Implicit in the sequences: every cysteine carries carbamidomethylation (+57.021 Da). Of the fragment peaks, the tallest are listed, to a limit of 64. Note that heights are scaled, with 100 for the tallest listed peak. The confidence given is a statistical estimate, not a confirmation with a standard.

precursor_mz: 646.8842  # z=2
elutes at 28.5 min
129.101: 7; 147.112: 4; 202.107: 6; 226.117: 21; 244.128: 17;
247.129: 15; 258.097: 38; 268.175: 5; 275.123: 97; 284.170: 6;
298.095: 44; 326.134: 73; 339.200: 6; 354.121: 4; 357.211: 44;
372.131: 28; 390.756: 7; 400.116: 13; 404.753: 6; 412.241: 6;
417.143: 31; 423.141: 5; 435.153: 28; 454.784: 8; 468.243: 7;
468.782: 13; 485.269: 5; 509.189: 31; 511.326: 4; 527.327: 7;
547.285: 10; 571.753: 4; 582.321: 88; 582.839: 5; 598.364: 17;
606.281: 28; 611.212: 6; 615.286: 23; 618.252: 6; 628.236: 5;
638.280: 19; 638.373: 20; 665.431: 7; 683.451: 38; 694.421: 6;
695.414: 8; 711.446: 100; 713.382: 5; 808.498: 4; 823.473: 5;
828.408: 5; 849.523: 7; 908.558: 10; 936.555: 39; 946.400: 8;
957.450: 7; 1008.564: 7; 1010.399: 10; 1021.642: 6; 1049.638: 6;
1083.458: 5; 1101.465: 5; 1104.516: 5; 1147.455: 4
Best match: KRIEAIPQID(-h2o)K (90%)
Mods: dehydration on D10
Formula: C58H101N17O16
Calculated monoisotopic mass: 1291.7612 Da
Precursor error: -5.7 ppm
Matched intensity: 44%
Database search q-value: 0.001
Neutral mass: 1291.754 Da
Residues whose order the peaks leave open: I3-E4
What each peak is: y1-H2O (129.101) | y1 (147.112) | y2-H2O (226.117) | y2 (244.128) | b2-NH3 (268.175) | y3-H2O (339.200) | y3 (357.211) | b7 2+ (404.753) | y4-NH3 (468.243) | b8 2+ (468.782) | y4 (485.269) | b4 (527.327) | y5 (582.321) | y10 2+ (582.839) | b5 (598.364) | prec-NH3 2+ (638.373) | a6 (683.451) | b6-NH3 (694.421) | b6 (711.446) | b7 (808.498) | a8 (908.558) | b8 (936.555) | y9 (1008.564) | a9 (1021.642) | b9 (1049.638)

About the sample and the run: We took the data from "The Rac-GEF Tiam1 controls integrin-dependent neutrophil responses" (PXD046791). Sample organism: Mus musculus. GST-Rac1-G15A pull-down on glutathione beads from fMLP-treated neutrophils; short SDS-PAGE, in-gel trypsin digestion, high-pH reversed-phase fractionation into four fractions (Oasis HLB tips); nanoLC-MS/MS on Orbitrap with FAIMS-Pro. The sample: material: neutrophils; treatment: fMLP; bait GST-Rac1-G15A; extract: GST-Rac1-G15A pull-down, high-pH reversed-phase fractions. Protein cleavage by trypsin. Instrument and fragmentation method: Orbitrap Fusion Lumos, HCD.